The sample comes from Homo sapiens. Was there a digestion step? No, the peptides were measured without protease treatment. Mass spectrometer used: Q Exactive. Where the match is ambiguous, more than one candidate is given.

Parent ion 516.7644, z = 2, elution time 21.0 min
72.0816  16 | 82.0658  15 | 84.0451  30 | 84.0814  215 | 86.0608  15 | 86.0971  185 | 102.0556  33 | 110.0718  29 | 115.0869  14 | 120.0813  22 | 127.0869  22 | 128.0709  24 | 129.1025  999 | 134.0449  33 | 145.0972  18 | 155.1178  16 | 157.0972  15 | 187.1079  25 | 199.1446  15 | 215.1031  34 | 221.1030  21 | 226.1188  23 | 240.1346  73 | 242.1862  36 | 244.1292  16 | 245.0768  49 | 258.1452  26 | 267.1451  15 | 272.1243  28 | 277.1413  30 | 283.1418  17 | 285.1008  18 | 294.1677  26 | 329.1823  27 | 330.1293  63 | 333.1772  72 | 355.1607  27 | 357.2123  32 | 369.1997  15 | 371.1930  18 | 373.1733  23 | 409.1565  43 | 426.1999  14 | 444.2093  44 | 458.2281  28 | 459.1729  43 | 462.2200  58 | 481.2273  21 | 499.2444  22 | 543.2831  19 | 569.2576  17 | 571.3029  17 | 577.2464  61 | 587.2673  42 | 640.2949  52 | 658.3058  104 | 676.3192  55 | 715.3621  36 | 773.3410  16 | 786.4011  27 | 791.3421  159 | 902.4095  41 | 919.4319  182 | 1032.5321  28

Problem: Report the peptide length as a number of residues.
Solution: It has 9 residues.

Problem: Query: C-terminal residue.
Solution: Aspartate, written D.

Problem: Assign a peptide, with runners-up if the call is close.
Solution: IKDVDEKAD (0.98)

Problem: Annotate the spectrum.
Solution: 134.0449 y1+, 333.1772 y3+, 462.2200 y4+, 577.2464 y5+, 676.3192 y6+, 791.3421 y7+, 919.4319 y8+, 242.1862 b2+, 357.2123 b3+, 571.3029 b5+, 444.2093 y4-H2O+, 658.3058 y6-H2O+, 902.4095 y8-NH3+, 329.1823 int EKA, 330.1293 int DVD, 355.1607 int DEK-H2O, 373.1733 int DEK, 458.2281 int KDVD, 459.1729 int DVDE, 72.0816 immonium V, 84.0451 immonium E-H2O, 84.0814 immonium K-NH3, 86.0971 immonium L/I, 102.0556 immonium E